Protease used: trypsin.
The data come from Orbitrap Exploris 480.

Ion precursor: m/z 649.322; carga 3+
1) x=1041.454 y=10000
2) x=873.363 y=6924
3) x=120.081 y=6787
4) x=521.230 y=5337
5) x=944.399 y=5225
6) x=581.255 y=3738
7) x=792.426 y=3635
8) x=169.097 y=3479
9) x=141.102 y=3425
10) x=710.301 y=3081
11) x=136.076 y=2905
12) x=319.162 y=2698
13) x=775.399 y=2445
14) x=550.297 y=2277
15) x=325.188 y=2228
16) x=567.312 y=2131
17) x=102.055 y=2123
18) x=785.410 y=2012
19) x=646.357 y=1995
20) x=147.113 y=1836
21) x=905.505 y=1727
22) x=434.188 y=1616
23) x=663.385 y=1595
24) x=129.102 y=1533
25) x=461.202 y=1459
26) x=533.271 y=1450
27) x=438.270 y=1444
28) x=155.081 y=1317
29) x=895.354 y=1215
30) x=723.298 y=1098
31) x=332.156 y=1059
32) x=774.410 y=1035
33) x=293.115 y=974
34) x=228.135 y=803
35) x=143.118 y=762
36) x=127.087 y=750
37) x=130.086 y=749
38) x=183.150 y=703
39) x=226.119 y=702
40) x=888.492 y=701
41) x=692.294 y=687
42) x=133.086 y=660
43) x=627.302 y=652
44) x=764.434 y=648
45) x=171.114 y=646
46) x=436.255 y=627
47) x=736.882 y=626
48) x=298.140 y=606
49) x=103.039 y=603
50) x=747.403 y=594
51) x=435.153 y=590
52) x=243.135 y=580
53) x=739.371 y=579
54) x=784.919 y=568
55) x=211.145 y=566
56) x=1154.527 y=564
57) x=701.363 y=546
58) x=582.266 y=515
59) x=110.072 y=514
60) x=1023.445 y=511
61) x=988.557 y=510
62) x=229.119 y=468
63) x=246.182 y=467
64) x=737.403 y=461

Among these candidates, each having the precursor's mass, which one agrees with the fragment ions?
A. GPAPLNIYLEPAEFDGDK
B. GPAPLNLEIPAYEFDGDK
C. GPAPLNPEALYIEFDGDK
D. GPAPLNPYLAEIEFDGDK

Choice B (GPAPLNLEIPAYEFDGDK). Matching the b and y ions to the spectrum gives 10 for A, 17 for B, 9 for C and 10 for D.

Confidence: 0.99
Peak identities:
- 102.06: E immonium
- 120.08: F immonium
- 127.09: a2
- 129.10: y1-H2O
- 130.09: y1-NH3
- 136.08: Y immonium
- 141.10: int. PA-CO
- 147.11: y1
- 155.08: b2
- 169.10: int. PA
- 183.15: int. PL-CO
- 211.15: int. PL
- 226.12: b3
- 228.14: int. LN
- 243.14: int. LE
- 293.12: int. YE
- 319.16: y3
- 325.19: int. PLN
- 434.19: y4
- 435.15: int. FDGD
- 436.26: b5
- 438.27: int. PLNL
- 461.20: int. PAYE
- 521.23: y9++
- 533.27: b6-NH3
- 550.30: b6
- 567.31: int. PLNLE
- 581.26: y5
- 646.36: b7-NH3
- 663.39: b7
- 692.29: y6-H2O
- 710.30: y6
- 723.30: int. PAYEFD
- 764.43: a8
- 774.41: b8-H2O
- 775.40: b8-NH3
- 792.43: b8
- 873.36: y7
- 905.51: b9
- 944.40: y8
- 1023.45: y9-H2O
- 1041.45: y9
- 1154.53: y10